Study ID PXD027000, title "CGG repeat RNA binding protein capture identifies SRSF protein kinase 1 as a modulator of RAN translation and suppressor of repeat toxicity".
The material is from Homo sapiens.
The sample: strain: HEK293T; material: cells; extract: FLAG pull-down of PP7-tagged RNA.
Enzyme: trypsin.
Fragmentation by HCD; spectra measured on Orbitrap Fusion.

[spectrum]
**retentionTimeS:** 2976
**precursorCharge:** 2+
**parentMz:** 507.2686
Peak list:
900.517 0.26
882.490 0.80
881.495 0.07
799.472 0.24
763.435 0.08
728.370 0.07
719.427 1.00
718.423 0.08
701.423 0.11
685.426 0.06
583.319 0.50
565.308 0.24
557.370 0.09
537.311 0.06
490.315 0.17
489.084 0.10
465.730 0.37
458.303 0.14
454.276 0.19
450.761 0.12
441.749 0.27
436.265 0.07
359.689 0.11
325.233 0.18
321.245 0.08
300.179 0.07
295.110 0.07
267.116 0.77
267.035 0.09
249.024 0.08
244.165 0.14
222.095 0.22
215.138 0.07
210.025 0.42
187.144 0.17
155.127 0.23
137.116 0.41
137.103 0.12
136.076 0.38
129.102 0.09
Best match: MYK[+8.0142]EEGLK[+8.0142] (prob. 0.99)
Formula: C32[13C]12H72N6[15N]4O14S
Calculated monoisotopic mass: 1012.5234 Da
Matched intensity: 60%
Bonds covered: 6 of 7
Organism: Homo sapiens
Residues whose order the peaks leave open: G6-L7
Peak identities: {"136.076": "imm Y", "137.116": "y1-H2O", "155.127": "y1", "267.116": "a2", "295.110": "b2", "300.179": "int YK[+8.0142]", "325.233": "y3", "436.265": "y4-H2O", "441.749": "y7^2", "454.276": "y4", "565.308": "y5-H2O", "583.319": "y5", "701.423": "y6-H2O", "719.427": "y6", "882.490": "y7"}